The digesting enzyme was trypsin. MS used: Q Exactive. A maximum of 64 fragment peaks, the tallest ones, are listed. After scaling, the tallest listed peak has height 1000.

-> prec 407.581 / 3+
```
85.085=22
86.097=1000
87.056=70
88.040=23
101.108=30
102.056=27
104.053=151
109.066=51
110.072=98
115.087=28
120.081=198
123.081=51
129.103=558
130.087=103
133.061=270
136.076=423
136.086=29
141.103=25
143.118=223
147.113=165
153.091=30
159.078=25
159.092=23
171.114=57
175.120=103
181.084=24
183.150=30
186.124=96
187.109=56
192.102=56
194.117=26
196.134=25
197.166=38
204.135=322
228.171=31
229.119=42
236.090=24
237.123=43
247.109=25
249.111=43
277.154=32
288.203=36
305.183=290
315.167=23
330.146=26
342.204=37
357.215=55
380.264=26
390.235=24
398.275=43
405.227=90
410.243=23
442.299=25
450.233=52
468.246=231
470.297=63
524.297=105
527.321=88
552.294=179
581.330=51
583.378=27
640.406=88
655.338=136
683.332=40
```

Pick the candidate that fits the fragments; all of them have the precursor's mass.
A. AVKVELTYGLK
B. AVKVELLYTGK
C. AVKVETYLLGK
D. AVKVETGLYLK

Answer: B, AVKVELLYTGK. In terms of matched b and y ions, the counts are 6 for A, 9 for B, 5 for C and 4 for D.

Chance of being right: 99%
Peak labels: 86.097 = immonium L/I, 129.103 = y1-18, 136.076 = immonium Y, 204.135 = y2, 305.183 = y3, 468.246 = y4, 143.118 = a2, 147.113 = y1, 130.087 = y1-17, 186.124 = y2-18, 527.321 = b5, 640.406 = b6, 470.297 = int(KVEL), 171.114 = b2, 187.109 = y2-17, 357.215 = int(KVE), 450.233 = y4-18, 581.330 = y5, 398.275 = b4, 229.119 = int(VE), 342.204 = int(VEL), 277.154 = int(LY), 228.171 = int(VK), 101.108 = immonium K, 102.056 = immonium E, 380.264 = b4-18, 159.078 = int(TG), 141.103 = b3-18^2